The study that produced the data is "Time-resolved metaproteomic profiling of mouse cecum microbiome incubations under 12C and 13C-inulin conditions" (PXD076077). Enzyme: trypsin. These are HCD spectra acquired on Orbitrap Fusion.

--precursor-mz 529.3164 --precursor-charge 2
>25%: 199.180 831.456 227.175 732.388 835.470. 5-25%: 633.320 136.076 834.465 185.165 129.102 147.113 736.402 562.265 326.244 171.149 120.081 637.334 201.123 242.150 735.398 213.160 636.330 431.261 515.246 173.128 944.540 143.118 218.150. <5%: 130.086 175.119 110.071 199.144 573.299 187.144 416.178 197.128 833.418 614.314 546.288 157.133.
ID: IIVVSDNVAK
Probability: 99%
Runners-up: -
Calculated mass: 1056.6179 Da
Precursor mass error: +0.3 ppm
Explained intensity: 70%
Bond coverage: 8 of 9
Annotated peaks:
129.102: y(1)-H2O
130.086: y(1)-NH3
147.113: y(1)
171.149: internal VV-CO
185.165: internal IV-CO
199.144: internal VV
199.180: a(2)
201.123: y(2)-NH3
213.160: internal IV
218.150: y(2)
227.175: b(2)
326.244: b(3)
416.178: internal VSDN
431.261: y(4)
546.288: y(5)
633.320: y(6)
732.388: y(7)
831.456: y(8)
944.540: y(9)